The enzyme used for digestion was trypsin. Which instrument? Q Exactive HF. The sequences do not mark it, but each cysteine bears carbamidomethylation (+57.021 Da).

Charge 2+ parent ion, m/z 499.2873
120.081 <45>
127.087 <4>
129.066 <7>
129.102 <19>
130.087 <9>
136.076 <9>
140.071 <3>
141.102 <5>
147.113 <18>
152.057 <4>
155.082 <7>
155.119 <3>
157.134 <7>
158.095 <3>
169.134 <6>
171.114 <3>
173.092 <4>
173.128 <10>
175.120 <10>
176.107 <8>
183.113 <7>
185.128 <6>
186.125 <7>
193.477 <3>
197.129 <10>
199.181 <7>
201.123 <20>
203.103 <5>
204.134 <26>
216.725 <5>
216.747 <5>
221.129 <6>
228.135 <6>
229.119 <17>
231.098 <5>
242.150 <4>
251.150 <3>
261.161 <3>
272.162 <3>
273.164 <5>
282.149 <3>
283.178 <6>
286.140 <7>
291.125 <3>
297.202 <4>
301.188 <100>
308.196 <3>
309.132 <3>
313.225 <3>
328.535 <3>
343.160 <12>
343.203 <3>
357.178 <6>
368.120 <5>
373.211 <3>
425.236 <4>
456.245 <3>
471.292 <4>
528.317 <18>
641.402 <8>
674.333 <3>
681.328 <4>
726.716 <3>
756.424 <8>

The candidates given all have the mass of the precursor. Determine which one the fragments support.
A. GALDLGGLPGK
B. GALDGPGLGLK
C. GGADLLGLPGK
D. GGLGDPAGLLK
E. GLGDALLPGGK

A; GALDLGGLPGK.

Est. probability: 99%
Fragment matches: b2 129.066 | y1-H2O 129.102 | y1-NH3 130.087 | y1 147.113 | y2-H2O 186.125 | y2 204.134 | internal-LGG 228.135 | b3 242.150 | y3-H2O 283.178 | internal-DLG 286.140 | y3 301.188 | internal-DLGG 343.160 | b4 357.178 | y5 471.292 | y6 528.317 | y7 641.402 | y8 756.424